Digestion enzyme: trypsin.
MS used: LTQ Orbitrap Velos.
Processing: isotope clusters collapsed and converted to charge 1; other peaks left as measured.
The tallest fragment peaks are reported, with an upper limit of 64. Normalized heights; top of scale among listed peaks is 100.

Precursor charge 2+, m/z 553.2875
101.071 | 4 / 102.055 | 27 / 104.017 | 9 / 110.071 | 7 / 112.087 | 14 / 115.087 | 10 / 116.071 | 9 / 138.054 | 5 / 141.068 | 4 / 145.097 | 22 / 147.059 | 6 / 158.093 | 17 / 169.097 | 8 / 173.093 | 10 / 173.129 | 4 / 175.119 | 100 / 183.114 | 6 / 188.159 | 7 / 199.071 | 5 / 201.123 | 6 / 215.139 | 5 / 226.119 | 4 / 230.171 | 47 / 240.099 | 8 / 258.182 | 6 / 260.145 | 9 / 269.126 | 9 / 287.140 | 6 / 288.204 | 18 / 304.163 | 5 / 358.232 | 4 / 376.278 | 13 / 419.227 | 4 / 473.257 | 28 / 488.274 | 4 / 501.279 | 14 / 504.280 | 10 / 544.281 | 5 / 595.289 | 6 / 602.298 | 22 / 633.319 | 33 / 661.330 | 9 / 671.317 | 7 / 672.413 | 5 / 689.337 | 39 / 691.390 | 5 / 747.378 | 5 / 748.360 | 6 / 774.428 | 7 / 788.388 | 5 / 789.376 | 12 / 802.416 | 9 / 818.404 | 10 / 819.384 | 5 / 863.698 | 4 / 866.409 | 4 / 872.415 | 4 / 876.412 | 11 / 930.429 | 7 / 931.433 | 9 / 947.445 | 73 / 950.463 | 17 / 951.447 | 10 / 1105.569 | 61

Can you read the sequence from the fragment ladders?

Precursor: m/z 553.2875; charge: 2+; neutral mass: 1104.560 Da.

y ladder (C-terminus first), start = water + proton (19.018):
y1 175.119: +156.101 = R
y2 304.163: +129.044 = E
y4 504.280: +200.117 = possibly L/I + S, or T + V (order not shown)
y5 633.319: +129.039 = E
y6 748.360: +115.041 = a gap consistent with D
y7 819.384: +71.024 = A
MH+ - last y ion: 286.18 = G with the terminal +229.16

b ladder, starting at 1.007 for a proton, read from the N-terminus:
b ion 358.232: +357.225 = possibly Q, or A + G, after taking off the terminal +229.16 (order not shown)
b ion 473.257: +115.025 = a gap consistent with D
b ion 602.298: +129.041 = E
b ion 689.337: +87.039 = S
b ion 802.416: +113.079 = L/I
What remains between the final b ion and the whole peptide (MH+, less water)? 285.14 = possibly E + R, or V + W (order not shown)

Sequence with mass gaps: [TMT6plex]-GA[115.025]ESLER. I and L are not distinguished.

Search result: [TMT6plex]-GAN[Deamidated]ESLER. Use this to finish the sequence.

The gap of 115.025 is N[Deamidated], calculated 115.027.
Its calculated mass is 1104.561 Da, and the precursor gives 1104.560.

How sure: 99%
Fragment ions: 102.055 [immonium E], 112.087 [immonium R-17], 158.093 [y1-17], 175.119 [y1], 230.171 [cleaved tag], 287.140 [y2-17], 304.163 [y2], 358.232 [b2], 473.257 [b3], 504.280 [y4], 544.281 [precursor-18(2+)], 602.298 [b4], 633.319 [y5], 671.317 [b5-18], 689.337 [b5], 748.360 [y6], 802.416 [b6], 819.384 [y7], 1105.569 [precursor]